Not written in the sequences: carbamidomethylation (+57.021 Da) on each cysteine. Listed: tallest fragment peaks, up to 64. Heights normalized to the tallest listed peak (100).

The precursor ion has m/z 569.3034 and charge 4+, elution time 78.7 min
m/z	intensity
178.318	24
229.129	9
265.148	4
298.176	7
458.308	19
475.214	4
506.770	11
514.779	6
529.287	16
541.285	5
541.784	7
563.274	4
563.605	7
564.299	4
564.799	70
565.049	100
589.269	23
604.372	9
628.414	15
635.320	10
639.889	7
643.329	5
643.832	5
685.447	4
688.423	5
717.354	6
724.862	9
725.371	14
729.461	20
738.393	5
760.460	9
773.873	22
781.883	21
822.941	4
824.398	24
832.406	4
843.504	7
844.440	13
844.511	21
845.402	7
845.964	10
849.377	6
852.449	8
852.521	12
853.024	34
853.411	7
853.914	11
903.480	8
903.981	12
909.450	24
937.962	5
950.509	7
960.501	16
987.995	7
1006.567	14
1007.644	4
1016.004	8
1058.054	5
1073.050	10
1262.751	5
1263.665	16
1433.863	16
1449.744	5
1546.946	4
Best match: KVGVGLGTNYEQWLKDNQPK (confidence 99%)
Chemical formula: C102H160N28O31
Monoisotopic mass: 2273.1804 Da
Explained intensity: 59%
Cleavages seen: 12 of 19
Assigned peaks:
  565.049 parent-NH3^4
  564.799 parent-H2O^4
  909.450 z15^2
  824.398 z13^2
  773.873 z12^2
  781.883 y12^2
  729.461 c8
  458.308 c5
  960.501 c17^2
  1263.665 c12
  628.414 c7
  725.371 c13^2
  1006.567 c10
  903.981 c16^2 iso1
  506.770 z8^2
  635.320 z10^2
  1073.050 c19^2
  845.964 c15^2
  724.862 y11^2
  903.480 c16^2
  843.504 c9
  514.779 y8^2
  643.832 y10^2 iso1
  937.962 z16^2
  643.329 y10^2
  1449.744 c13
  832.406 y13^2

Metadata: Sample conditions: organism: Homo sapiens; method: Orbitrap Fusion Lumos, trypsin digest, EThcD. Enzyme: trypsin. The fragmentation method was EThcD.